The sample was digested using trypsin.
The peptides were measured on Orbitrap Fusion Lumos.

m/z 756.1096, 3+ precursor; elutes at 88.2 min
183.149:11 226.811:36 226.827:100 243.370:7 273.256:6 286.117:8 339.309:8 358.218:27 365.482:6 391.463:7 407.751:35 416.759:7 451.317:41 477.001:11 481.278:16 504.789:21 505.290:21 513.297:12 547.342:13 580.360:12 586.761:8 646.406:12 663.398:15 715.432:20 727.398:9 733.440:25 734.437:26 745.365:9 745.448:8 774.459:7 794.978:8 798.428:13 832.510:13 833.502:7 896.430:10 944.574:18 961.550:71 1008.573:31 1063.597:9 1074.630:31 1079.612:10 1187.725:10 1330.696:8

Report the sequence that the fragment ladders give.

The 3+ precursor at m/z 756.1096 corresponds to a neutral mass of 2265.307 Da.

Take water plus a proton (19.018) as the start and read the y series from the C-terminus:
y1 451.317: +432.299 = K(+304.21)
y2 580.360: +129.043 = E
y3 727.398: +147.038 = M(+15.99)
y4 798.428: +71.030 = A
y6 1008.573: +210.145 = a gap that fits L/I + P (order open)
y7 1079.612: +71.039 = A
The gap from the last y ion to the whole peptide (MH+) is 1186.70, which corresponds to a gap of unknown composition

b series (read from the N-terminus; start 1.007, a proton):
b2 547.342: +546.335 = a gap that fits E + L/I, after taking off the terminal +304.21 (order open)
b3 646.406: +99.064 = V
b4 733.440: +87.034 = S
b5 832.510: +99.070 = V
b6 961.550: +129.040 = E
b7 1074.630: +113.080 = L/I
b8 1187.725: +113.095 = L/I

That gives [gap 546.335]VSVELLA[gap 210.145]AM[+15.9949]EK[+304.2071]; these steps do not settle the rest. Any L could be I.

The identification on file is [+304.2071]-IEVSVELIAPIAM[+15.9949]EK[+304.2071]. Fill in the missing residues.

- [+304.2071]-IE: calculated 546.334, observed 546.335
- PI: calculated 210.137, observed 210.145
Peptide mass: 2265.315 Da (calculated).

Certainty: 0.99
What each peak is: y1 451.317, y2 580.360, y3 727.398, y4 798.428, y6 1008.573, y6^2+ 504.789, y7 1079.612, b2 547.342, b3 646.406, b4 733.440, b5 832.510, b6 961.550, b7 1074.630, b8 1187.725, y3-CH4SO 663.398, y4-CH4SO 734.437, y6-CH4SO 944.574, b4-H2O 715.432, y6^2+ iso1 505.290